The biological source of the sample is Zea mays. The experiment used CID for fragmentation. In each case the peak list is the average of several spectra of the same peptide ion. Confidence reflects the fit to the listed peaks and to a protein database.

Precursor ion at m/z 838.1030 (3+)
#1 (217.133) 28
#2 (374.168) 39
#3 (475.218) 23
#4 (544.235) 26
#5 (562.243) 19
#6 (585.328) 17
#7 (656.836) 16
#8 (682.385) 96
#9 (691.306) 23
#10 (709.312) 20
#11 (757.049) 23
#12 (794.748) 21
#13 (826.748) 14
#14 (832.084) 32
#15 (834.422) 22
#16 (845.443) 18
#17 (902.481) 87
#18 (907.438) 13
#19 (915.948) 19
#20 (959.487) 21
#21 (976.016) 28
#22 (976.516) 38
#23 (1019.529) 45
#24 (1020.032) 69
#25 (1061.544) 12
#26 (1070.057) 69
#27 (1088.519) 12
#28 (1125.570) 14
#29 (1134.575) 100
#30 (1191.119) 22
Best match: MLETSFPGIHVVLENYPPPFPK
Match probability: 99%
Modified residues: none; Elemental formula: C120H178N26O31S; Stretches of unproven order: P7-L13, F20-K22
Interpreted peaks:
#1 (217.133) 28 a2
#2 (374.168) 39 b3
#3 (475.218) 23 b4
#4 (544.235) 26 b5-H2O
#5 (562.243) 19 b5
#6 (585.328) 17 y5
#7 (656.836) 16 unknown
#8 (682.385) 96 y6
#9 (691.306) 23 b6-H2O
#10 (709.312) 20 b6
#11 (757.049) 23 unknown
#12 (794.748) 21 unknown
#13 (826.748) 14 unknown
#14 (832.084) 32 p-H2O³⁺
#15 (834.422) 22 b15²⁺
#16 (845.443) 18 y7
#17 (902.481) 87 y16²⁺
#18 (907.438) 13 b16-NH3²⁺
#19 (915.948) 19 b16²⁺
#20 (959.487) 21 y8
#21 (976.016) 28 y17²⁺
#22 (976.516) 38 y17²⁺ M+1
#23 (1019.529) 45 y18²⁺
#24 (1020.032) 69 y18²⁺ M+1
#25 (1061.544) 12 b19²⁺
#26 (1070.057) 69 y19²⁺
#27 (1088.519) 12 y9
#28 (1125.570) 14 y20-H2O²⁺
#29 (1134.575) 100 y20²⁺
#30 (1191.119) 22 y21²⁺